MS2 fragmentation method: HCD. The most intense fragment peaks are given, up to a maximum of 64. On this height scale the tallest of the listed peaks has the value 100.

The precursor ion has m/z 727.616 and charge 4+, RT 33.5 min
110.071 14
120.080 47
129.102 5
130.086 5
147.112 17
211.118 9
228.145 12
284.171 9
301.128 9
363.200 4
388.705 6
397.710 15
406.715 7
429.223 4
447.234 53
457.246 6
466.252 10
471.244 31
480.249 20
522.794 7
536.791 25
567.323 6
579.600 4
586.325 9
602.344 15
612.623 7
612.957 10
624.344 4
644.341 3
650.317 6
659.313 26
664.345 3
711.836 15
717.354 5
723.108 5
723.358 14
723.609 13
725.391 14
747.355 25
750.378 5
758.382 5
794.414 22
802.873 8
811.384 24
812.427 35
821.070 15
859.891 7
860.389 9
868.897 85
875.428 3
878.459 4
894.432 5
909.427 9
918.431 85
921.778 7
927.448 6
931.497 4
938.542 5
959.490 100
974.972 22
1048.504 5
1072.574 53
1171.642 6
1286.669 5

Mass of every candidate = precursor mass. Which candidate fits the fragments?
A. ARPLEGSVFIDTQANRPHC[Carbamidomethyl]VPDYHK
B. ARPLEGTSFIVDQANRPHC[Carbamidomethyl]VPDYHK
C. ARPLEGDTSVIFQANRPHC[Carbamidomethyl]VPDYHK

Answer: B, ARPLEGTSFIVDQANRPHC[Carbamidomethyl]VPDYHK.

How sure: almost certain, 99%
Assigned peaks: 147.112 (y1), 284.171 (y2), 447.234 (y3), 659.313 (y5), 758.382 (y6), 711.836 (y11^2+), 747.355 (y12^2+), 811.384 (y13^2+), 868.897 (y14^2+), 579.600 (y14^3+), 612.623 (y15^3+), 974.972 (y16^2+), 650.317 (y16^3+), 1048.504 (y17^2+), 228.145 (b2), 567.323 (b5), 624.344 (b6), 725.391 (b7), 363.200 (b7^2+), 812.427 (b8), 406.715 (b8^2+), 959.490 (b9), 480.249 (b9^2+), 1072.574 (b10), 536.791 (b10^2+), 1171.642 (b11), 586.325 (b11^2+), 1286.669 (b12), 878.459 (b16^2+), 717.354 (b19^3+), 750.378 (b20^3+), 821.070 (b22^3+), 875.428 (b23^3+), 129.102 (y1-H2O), 130.086 (y1-NH3), 429.223 (y3-H2O), 802.873 (y13-NH3^2+), 859.891 (y14-H2O^2+), 860.389 (y14-NH3^2+), 909.427 (y15-H2O^2+), 211.118 (b2-NH3), 794.414 (b8-H2O), 397.710 (b8-H2O^2+), 471.244 (b9-H2O^2+), 931.497 (a9), 723.108 (prec-H2O^4+), 723.358 (prec-NH3^4+), 301.128 (internal YH), 110.071 (Imm-H), 120.080 (Imm-F), 612.957 (y15^3+ isotope), 723.609 (prec-NH3^4+ isotope)